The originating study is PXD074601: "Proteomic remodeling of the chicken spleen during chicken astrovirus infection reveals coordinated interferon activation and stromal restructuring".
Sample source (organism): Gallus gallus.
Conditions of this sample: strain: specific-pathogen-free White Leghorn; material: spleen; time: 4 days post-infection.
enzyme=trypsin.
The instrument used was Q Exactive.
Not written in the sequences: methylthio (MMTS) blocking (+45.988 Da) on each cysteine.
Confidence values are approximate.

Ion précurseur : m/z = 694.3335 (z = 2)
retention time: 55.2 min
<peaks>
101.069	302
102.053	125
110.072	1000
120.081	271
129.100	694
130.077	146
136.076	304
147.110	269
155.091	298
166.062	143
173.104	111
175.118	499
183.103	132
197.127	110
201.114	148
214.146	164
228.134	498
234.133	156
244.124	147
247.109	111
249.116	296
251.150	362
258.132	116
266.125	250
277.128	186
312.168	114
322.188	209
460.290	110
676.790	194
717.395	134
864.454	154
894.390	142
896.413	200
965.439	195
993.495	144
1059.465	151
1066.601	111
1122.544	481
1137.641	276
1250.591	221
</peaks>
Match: HQEEFGAEALTR, 99%
Modified residues: none
Monoisotopic mass: 1386.6528 Da
Share of listed intensity explained: 37%
Bonds covered: 7 of 11
Species: Gallus gallus
Observed mass: 1386.652 Da
Specificity: one end was not made by the enzyme
Residues whose order the peaks leave open: G6-E8, A9-T11
Peaks accounted for: immonium Q 101.07, immonium H 110.07, immonium F 120.08, y1 175.12, b2 266.13, y4 460.29, y7 717.40, y8 864.45, y9 993.50, y10 1122.54, y11 1250.59